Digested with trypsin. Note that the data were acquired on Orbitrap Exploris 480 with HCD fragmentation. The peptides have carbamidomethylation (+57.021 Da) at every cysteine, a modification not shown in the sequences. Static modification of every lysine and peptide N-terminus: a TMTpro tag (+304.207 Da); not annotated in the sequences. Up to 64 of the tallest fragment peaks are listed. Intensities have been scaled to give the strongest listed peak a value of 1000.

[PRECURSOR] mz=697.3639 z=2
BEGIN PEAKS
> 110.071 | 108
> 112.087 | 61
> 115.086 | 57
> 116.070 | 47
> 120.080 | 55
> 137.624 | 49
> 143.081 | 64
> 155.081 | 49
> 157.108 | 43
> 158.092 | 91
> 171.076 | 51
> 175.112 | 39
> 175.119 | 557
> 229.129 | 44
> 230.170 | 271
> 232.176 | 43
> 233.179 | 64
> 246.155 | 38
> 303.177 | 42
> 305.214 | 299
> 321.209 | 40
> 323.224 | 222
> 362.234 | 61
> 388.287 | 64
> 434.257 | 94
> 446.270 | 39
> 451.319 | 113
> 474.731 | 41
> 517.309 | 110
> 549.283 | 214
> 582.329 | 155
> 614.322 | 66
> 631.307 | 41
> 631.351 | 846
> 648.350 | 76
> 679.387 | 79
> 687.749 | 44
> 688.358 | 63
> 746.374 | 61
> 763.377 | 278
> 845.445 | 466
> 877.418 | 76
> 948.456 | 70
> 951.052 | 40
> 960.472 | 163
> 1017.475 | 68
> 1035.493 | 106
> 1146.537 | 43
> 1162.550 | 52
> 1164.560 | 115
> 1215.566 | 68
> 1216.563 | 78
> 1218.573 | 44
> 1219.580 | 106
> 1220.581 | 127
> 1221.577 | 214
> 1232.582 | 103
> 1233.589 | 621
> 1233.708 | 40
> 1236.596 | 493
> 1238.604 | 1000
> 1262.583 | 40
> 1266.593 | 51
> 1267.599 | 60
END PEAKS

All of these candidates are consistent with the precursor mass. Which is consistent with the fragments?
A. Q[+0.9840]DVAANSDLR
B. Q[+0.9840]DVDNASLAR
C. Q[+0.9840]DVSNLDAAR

B
b and y ions matched to peaks: 7 for A, 15 for B and 8 for C.

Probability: 0.99
Explained peaks: 175.12 (y1); 246.16 (y2); 446.27 (y4); 517.31 (y5); 631.35 (y6); 746.37 (y7); 845.45 (y8); 960.47 (y9); 434.26 (b1); 549.28 (b2); 648.35 (b3); 763.38 (b4); 877.42 (b5); 948.46 (b6); 1035.49 (b7); 157.11 (y1-18); 158.09 (y1-17); 229.13 (y2-17); 614.32 (y6-17); 1017.48 (b7-18); 688.36 (precursor-18^2); 112.09 (imm. R-17); 305.21 (tag ion)